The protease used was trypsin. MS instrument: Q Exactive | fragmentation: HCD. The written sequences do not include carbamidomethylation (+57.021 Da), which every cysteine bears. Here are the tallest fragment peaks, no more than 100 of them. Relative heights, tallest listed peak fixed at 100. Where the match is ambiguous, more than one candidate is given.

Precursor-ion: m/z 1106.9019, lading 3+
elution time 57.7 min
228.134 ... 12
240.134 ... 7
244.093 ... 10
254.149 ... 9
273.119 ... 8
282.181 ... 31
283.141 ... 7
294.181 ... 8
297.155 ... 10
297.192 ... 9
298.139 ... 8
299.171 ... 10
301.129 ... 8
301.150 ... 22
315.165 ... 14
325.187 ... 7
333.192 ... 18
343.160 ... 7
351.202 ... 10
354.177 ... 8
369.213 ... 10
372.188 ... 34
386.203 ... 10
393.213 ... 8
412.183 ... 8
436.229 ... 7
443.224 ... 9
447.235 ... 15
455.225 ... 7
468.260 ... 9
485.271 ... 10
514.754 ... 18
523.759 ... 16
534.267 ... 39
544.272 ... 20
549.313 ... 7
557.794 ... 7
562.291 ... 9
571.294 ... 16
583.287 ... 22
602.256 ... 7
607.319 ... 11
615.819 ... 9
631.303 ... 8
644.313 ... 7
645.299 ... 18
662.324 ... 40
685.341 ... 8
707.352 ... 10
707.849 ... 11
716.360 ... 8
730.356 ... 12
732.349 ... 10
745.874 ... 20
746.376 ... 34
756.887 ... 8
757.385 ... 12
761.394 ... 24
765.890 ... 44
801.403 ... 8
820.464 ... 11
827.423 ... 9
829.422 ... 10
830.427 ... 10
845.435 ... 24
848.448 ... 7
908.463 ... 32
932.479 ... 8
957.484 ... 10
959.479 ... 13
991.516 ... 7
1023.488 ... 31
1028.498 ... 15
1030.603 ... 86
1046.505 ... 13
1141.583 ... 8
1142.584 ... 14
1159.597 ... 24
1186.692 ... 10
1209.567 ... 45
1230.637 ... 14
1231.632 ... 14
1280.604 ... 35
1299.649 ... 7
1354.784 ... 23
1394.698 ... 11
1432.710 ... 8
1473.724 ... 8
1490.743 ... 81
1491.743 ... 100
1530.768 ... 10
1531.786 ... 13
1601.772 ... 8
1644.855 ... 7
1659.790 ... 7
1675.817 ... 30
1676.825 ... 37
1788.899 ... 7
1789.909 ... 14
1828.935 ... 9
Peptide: KQDATSTINSIASNVIGQPLAWDFVQSNWK (near certain)
Modified residues: none; Elemental formula: C148H228N40O47; Cleavages seen: 23 of 29; Neutral mass: 3317.684 Da
Assigned peaks: internal IN = 228.134 | b2-NH3 = 240.134 | internal QD = 244.093 | internal ASN = 273.119 | internal PLA = 282.181 | internal GQP = 283.141 | internal INS-H2O = 297.155 | internal IGQ = 299.171 | internal NW = 301.129 | internal SNV = 301.150 | internal INS = 315.165 | y2 = 333.192 | b3-H2O = 354.177 | b3 = 372.188 | internal NSIA = 386.203 | b4 = 443.224 | y3 = 447.235 | internal PLAW = 468.260 | b10-H2O²⁺ = 514.754 | b10²⁺ = 523.759 | y4 = 534.267 | b5 = 544.272 | b11-H2O²⁺ = 571.294 | internal PLAWD = 583.287 | b12²⁺ = 615.819 | b6 = 631.303 | y5-H2O = 644.313 | y5-NH3 = 645.299 | y5 = 662.324 | b14-H2O²⁺ = 707.352 | b14-NH3²⁺ = 707.849 | b14²⁺ = 716.360 | internal PLAWDF = 730.356 | b7 = 732.349 | y12²⁺ = 745.874 | y12²⁺ M+1 = 746.376 | b15-H2O²⁺ = 756.887 | b15-H2O²⁺ M+1 = 757.385 | y6 = 761.394 | b15²⁺ = 765.890 | b8-H2O = 827.423 | b8 = 845.435 | y7 = 908.463 | b9 = 959.479 | y8 = 1023.488 | b10-H2O = 1028.498 | b10 = 1046.505 | b11-H2O = 1141.583 | b11 = 1159.597 | y9 = 1209.567 | b12 = 1230.637 | b12 M+1 = 1231.632 | y10 = 1280.604 | b13-H2O = 1299.649 | y12-NH3 = 1473.724 | y12 = 1490.743 | y12 M+1 = 1491.743 | b15 = 1530.768 | y13-NH3 = 1601.772 | y14 = 1675.817 | y14 M+1 = 1676.825 | y15 = 1788.899 | y15 M+1 = 1789.909 | b18 = 1828.935